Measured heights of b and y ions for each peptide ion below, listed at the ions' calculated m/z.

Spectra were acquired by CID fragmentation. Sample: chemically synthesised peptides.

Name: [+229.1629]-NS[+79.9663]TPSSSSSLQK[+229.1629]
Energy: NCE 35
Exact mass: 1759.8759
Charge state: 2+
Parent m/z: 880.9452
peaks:
344.21 = 140 b1,
376.28 = 130 y1,
504.33 = 100 y2,
511.21 = 70 b2,
612.26 = 40 b3,
617.42 = 70 y3,
704.45 = 70 y4,
709.31 = 30 b4,
791.48 = 100 y5,
796.34 = 30 b5,
965.55 = 70 y7,
1052.58 = 40 y8,
1149.63 = 1000 y9,
1250.68 = 470 y10,
1385.61 = 70 b11,
1417.68 = 30 y11

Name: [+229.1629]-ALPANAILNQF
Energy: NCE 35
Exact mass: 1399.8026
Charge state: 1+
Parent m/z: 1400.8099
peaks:
414.29 = 150 b2,
511.34 = 10 b3,
582.38 = 110 b4,
634.36 = 10 y5,
696.42 = 300 b5,
767.46 = 650 b6,
819.44 = 10 y7,
880.55 = 1000 b7,
987.53 = 330 y9,
993.63 = 790 b8,
1100.61 = 160 y10,
1107.67 = 640 b9,
1235.73 = 900 b10

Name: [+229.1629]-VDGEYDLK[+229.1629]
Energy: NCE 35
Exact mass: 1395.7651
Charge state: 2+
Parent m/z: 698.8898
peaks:
329.24 = 120 b1,
376.28 = 200 y1,
444.27 = 690 b2,
489.36 = 1000 y2,
501.29 = 30 b3,
604.39 = 90 y3,
630.33 = 210 b4,
767.45 = 170 y4,
793.39 = 60 b5,
896.49 = 30 y5,
908.42 = 890 b6,
953.51 = 620 y6,
1021.50 = 120 b7,
1068.54 = 230 y7

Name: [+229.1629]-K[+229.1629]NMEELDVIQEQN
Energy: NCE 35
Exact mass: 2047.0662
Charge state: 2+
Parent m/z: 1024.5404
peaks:
390.16 = 10 y3,
518.22 = 30 y4,
587.43 = 60 b1,
602.34 = 60 b6^2+,
631.30 = 60 y5,
659.86 = 640 b7^2+,
701.47 = 50 b2,
709.39 = 570 b8^2+,
730.37 = 30 y6,
765.93 = 420 b9^2+,
829.96 = 720 b10^2+,
832.51 = 60 b3,
845.40 = 10 y7,
894.48 = 780 b11^2+,
958.48 = 1000 y8,
961.55 = 130 b4,
1087.53 = 20 y9,
1090.60 = 110 b5,
1203.68 = 140 b6,
1318.71 = 350 b7,
1417.78 = 310 b8,
1530.86 = 430 b9,
1658.92 = 70 b10,
1787.96 = 50 b11

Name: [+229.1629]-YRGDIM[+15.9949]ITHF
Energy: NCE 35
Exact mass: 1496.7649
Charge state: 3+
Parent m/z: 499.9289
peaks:
166.09 = 164 y1,
259.14 = 15 y4^2+,
275.17 = 45 b2^2+,
303.15 = 209 y2,
303.68 = 30 b3^2+,
361.20 = 776 b4^2+,
389.20 = 45 y6^2+,
393.23 = 119 b1,
404.19 = 224 y3,
417.74 = 284 b5^2+,
446.72 = 75 y7^2+,
475.23 = 119 y8^2+,
491.25 = 493 b6^2+,
517.28 = 60 y4,
547.80 = 254 b7^2+,
549.33 = 45 b2,
553.28 = 45 y9^2+,
598.32 = 761 b8^2+,
664.31 = 45 y5,
666.85 = 1000 b9^2+,
721.38 = 30 b4,
777.40 = 134 y6,
834.47 = 30 b5,
1195.63 = 30 b8

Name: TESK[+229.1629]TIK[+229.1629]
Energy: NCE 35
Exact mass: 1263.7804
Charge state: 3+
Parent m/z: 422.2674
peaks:
231.10 = 160 b2,
295.71 = 10 y3^2+,
318.13 = 20 b3,
338.20 = 130 b4^2+,
376.28 = 1000 y1,
388.72 = 130 b5^2+,
445.26 = 370 b6^2+,
474.34 = 100 y4^2+,
489.36 = 190 y2,
517.85 = 760 y5^2+,
582.37 = 10 y6^2+,
590.41 = 150 y3,
675.39 = 30 b4

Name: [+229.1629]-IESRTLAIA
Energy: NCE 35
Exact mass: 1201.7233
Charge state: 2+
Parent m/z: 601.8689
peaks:
203.14 = 20 y2,
343.25 = 110 b1,
358.22 = 70 b4^2+,
408.74 = 80 b5^2+,
430.75 = 20 y8^2+,
465.28 = 100 b6^2+,
472.30 = 380 b2,
488.31 = 90 y5,
500.80 = 640 b7^2+,
557.35 = 1000 b8^2+,
559.33 = 30 b3,
644.41 = 20 y6,
715.43 = 20 b4,
731.44 = 410 y7,
860.48 = 210 y8,
929.56 = 20 b6,
1000.60 = 100 b7